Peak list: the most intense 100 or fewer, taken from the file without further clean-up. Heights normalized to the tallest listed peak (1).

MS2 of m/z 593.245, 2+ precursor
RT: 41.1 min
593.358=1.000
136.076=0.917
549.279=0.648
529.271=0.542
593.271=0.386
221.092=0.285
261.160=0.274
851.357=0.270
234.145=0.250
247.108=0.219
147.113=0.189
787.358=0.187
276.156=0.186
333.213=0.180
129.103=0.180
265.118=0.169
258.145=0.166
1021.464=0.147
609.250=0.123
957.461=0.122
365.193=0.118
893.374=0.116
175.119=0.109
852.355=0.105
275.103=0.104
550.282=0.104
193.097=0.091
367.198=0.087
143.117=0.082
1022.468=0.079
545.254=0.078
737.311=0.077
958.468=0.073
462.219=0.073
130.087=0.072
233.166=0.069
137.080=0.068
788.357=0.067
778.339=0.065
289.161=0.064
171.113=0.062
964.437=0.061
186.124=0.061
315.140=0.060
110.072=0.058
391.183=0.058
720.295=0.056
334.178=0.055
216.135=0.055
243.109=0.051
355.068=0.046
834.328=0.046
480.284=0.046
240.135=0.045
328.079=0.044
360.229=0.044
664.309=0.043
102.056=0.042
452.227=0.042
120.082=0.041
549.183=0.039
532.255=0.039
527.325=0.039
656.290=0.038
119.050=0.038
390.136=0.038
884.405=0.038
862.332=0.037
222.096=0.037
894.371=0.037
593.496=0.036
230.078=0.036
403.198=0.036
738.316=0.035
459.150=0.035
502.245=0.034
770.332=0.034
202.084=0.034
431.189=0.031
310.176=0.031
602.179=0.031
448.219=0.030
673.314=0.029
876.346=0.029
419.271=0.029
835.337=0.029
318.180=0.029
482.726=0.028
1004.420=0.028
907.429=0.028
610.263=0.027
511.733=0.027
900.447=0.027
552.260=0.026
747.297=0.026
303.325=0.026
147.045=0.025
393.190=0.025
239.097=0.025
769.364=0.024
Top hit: EYDNDPYNR (99%)
Mods: none
Calculated monoisotopic mass: 1184.4734 Da
Matched intensity: 25%
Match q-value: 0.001
Neutral mass: 1184.475 Da
Order taken from the database: E1-Y2
Labelled peaks: 175.119 y1, 289.161 y2, 452.227 y3, 549.279 y4, 664.309 y5, 778.339 y6, 893.374 y7, 532.255 y4-NH3, 876.346 y7-NH3, 275.103 b2-H2O, 390.136 b3-H2O, 102.056 a1, 265.118 a2, 136.076 imm Y, 137.080 imm Y M+1, 550.282 y4 M+1, 894.371 y7 M+1
Probably mixed in: YGLNQM(+15.99)ADEK, 2+, precursor 592.76. Ions: 147.113 y1, 221.092 b2, 276.156 y2, 334.178 b3, 391.183 y3, 448.219 b4, 462.219 y4, 609.250 y5, 737.311 y6, 851.357 y7, 964.437 y8, 1021.464 y9

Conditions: The proteins had been digested by trypsin. Peptide fragmentation: HCD.